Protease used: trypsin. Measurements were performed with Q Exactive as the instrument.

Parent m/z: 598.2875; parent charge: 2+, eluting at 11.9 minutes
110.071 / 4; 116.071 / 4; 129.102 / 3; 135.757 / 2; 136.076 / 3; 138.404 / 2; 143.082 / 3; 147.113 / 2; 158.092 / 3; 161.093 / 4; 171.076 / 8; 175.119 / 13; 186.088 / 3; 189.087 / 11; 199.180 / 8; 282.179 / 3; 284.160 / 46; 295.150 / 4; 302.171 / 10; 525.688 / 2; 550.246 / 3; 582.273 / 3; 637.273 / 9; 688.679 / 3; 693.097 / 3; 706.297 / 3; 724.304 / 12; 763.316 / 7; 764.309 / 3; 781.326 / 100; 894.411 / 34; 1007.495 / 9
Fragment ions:
ion	m/z
y1	175.12
y4	550.25
y5	637.27
y6	724.30
y7	781.33
y8	894.41
y9	1007.50
b2	189.09
b3	302.17
y1-NH3	158.09
y6-H2O	706.30
y7-H2O	763.32
b2-H2O	171.08
b3-H2O	284.16
a2	161.09
Top candidate: STLIGSSQSC[Carbamidomethyl]R (confident)
Monoisotopic mass: 1194.5663 Da | Error: -4.9 ppm | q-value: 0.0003 | Precursor neutral mass: 1194.560 Da